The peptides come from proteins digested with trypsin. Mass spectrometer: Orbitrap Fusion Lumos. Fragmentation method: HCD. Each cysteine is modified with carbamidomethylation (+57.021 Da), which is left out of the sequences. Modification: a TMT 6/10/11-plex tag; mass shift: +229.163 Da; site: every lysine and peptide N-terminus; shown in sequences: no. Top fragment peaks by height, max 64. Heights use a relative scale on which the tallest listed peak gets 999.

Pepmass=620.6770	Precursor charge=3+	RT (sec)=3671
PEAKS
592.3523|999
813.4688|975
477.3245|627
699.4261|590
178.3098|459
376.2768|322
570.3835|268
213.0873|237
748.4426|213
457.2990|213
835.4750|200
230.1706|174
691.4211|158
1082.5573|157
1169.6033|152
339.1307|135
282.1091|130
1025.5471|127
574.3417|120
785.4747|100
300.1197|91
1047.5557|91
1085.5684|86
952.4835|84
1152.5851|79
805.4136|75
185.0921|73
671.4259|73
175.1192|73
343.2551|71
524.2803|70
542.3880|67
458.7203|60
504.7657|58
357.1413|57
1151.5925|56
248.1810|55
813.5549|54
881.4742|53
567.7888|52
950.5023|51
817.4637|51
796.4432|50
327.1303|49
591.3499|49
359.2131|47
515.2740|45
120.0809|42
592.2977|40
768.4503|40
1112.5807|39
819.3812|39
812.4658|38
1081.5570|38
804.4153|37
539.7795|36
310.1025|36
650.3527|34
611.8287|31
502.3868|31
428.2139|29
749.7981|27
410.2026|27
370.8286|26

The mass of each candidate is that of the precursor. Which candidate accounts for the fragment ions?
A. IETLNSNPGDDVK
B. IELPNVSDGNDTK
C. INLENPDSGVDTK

Best fit: C
A count of matched b and y ions gives 2 for A, 4 for B and 17 for C.

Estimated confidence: 0.99
Fragment matches: y3 592.3523 | b5 813.4688 | y2 477.3245 | b4 699.4261 | y1 376.2768 | b3 570.3835 | int(PD) 213.0873 | y5 748.4426 | b2 457.2990 | y6 835.4750 | whole tag 230.1706 | y4 691.4211 | b9 1169.6033 | int(PDS-H2O) 282.1091 | b7 1025.5471 | y3-H2O 574.3417 | a5 785.4747 | int(PDS) 300.1197 | y8 1047.5557 | b9-NH3 1152.5851 | int(PD-CO) 185.0921 | b1 343.2551 | y8(2+) 524.2803 | a3 542.3880 | int(PDSG) 357.1413 | b9-H2O 1151.5925 | y7 950.5023 | y6-H2O 817.4637 | b5-NH3 796.4432 | int(NPD) 327.1303 | y8-H2O(2+) 515.2740 | b8 1112.5807